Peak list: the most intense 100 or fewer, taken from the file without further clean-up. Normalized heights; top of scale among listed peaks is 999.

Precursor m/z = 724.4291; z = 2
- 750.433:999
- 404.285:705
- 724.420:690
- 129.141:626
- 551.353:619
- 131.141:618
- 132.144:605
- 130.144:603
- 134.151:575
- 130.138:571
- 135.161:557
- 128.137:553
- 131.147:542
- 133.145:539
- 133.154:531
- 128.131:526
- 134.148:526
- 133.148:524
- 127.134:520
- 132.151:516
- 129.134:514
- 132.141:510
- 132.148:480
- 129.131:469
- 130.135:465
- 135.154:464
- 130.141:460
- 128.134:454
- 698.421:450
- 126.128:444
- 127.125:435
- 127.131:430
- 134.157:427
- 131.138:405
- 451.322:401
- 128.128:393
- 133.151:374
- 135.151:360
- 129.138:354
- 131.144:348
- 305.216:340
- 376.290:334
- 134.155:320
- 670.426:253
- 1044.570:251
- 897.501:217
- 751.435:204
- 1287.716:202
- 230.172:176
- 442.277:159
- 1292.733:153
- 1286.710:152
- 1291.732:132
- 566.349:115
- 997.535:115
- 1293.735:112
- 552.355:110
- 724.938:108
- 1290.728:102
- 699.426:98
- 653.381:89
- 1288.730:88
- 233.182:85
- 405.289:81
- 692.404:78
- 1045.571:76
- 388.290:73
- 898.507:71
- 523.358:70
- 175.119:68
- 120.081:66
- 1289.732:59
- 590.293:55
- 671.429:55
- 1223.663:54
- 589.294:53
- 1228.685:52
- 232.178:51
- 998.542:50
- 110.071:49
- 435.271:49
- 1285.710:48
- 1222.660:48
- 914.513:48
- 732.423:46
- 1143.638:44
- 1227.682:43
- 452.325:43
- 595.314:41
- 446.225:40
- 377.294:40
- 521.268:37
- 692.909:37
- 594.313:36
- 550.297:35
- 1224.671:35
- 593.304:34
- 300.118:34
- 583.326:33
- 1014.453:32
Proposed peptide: (tmtpro)-VFFPSDK(tmtpro)
ID confidence: secure
Modifications: a TMTpro tag on the N-terminus and a TMTpro tag on K7
Molecular formula: C57[13C]14H108N10[15N]4O17
Precursor error: +4.7 ppm
Explained intensity: 87%
Bonds covered: 6 of 6
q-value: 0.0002
Residues the ladder does not order: none
Fragment ions:
120.081,F immonium
126.128,reporter ion
127.125,reporter ion
127.131,reporter ion
127.134,reporter ion
128.128,reporter ion
128.131,reporter ion
128.134,reporter ion
128.137,reporter ion
129.131,reporter ion
129.134,reporter ion
129.138,reporter ion
129.141,reporter ion
130.135,reporter ion
130.138,reporter ion
130.141,reporter ion
130.144,reporter ion
131.138,reporter ion
131.141,reporter ion
131.144,reporter ion
131.147,reporter ion
132.141,reporter ion
132.144,reporter ion
132.148,reporter ion
132.151,reporter ion
133.145,reporter ion
133.148,reporter ion
133.151,reporter ion
133.154,reporter ion
134.148,reporter ion
134.151,reporter ion
134.155,reporter ion
134.157,reporter ion
135.151,reporter ion
135.154,reporter ion
135.161,reporter ion
300.118,internal PSD
305.216,cleaved tag
376.290,a1
377.294,a1 iso1
404.285,b1
405.289,b1 iso1
451.322,y1
452.325,y1 iso1
523.358,a2
551.353,b2
552.355,b2 iso1
566.349,y2
653.381,y3
670.426,a3
671.429,a3 iso1
698.421,b3
699.426,b3 iso1
732.423,y4-18
750.433,y4
751.435,y4 iso1
897.501,y5
898.507,y5 iso1
997.535,b6
998.542,b6 iso1
1044.570,y6
1045.571,y6 iso1

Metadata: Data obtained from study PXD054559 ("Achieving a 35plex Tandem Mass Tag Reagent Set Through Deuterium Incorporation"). organism=Homo sapiens. Recorded for this sample: material: cells. The digestion used trypsin. Fragmentation type: HCD.